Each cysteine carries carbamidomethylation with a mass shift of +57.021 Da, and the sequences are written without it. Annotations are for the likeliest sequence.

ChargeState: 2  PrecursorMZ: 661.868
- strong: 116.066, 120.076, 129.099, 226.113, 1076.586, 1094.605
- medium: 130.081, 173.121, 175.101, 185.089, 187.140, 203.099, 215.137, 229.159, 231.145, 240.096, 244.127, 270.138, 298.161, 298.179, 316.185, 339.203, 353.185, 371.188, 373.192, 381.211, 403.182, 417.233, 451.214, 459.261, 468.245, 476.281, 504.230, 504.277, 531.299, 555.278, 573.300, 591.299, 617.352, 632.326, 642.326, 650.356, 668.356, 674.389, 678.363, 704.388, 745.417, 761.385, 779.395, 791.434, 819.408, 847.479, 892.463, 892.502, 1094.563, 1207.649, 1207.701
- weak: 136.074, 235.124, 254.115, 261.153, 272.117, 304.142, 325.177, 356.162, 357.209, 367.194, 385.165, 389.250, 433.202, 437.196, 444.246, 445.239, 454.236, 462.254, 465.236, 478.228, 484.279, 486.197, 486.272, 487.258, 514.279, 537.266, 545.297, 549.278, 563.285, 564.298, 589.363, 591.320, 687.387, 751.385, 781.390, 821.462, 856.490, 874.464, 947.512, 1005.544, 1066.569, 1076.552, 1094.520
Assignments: 504.277 [y9++]; 203.099 [b2+ +TT]; 316.185 [b3+ +L]; 417.233 [b4+ +T]; 591.299 [b6+ +SS]; 704.388 [b7+ +L]; 819.408 [b8+ +D]; 947.512 [b9+ +K]; 1094.563 [b10+ +F]; 1207.649 [b11+ +L]; 445.239 [y8-NH3++]; 185.089 [b2-H2O+]; 298.179 [b3-H2O+]; 1076.552 [b10-H2O+]; 1066.569 [a10+]
Best candidate: TTLTSSLDKFLP
Confidence: 99%
Modifications: none | Monoisotopic mass: 1321.7129 Da | Matched intensity: 16% | Order not shown by the fragments: none

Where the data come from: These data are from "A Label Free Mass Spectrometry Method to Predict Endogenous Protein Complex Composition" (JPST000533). In terms of species, the sample is from Arabidopsis thaliana. For digestion, trypsin was used.